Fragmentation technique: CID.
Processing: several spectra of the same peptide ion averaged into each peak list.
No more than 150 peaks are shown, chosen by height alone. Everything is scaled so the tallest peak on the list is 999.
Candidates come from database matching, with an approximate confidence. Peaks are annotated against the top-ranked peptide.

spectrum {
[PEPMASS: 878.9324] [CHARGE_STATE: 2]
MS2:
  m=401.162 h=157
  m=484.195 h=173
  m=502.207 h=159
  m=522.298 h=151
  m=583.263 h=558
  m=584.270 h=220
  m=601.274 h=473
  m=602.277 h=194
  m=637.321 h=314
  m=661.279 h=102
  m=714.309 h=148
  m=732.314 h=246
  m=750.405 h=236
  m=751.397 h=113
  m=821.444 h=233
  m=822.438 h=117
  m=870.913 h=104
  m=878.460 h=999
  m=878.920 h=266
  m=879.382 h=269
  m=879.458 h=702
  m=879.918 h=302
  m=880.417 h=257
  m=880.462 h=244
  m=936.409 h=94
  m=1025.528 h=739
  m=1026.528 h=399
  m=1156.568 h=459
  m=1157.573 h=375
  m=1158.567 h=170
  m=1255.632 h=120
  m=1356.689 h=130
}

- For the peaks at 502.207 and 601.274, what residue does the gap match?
  The match is valine (V): gap 99.067, residue mass 99.068.

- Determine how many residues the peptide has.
  The peptide has 16 residues.

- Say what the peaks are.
  522.298 = y4 | 637.321 = y5 | 750.405 = y6 | 821.444 = y7 | 1025.528 = y9 | 1156.568 = y10 | 1255.632 = y11 | 1356.689 = y12 | 401.162 = b4 | 502.207 = b5 | 601.274 = b6 | 732.314 = b7 | 936.409 = b9 | 484.195 = b5-H2O | 583.263 = b6-H2O | 714.309 = b7-H2O | 878.920 = prec++ | 584.270 = b6-H2O M+1 | 602.277 = b6 M+1 | 751.397 = y6 M+1 | 822.438 = y7 M+1 | 1026.528 = y9 M+1 | 1157.573 = y10 M+1 | 1158.567 = y10 M+2

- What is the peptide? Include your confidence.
  AEAETVMFGALDSLFR (prob. 99%)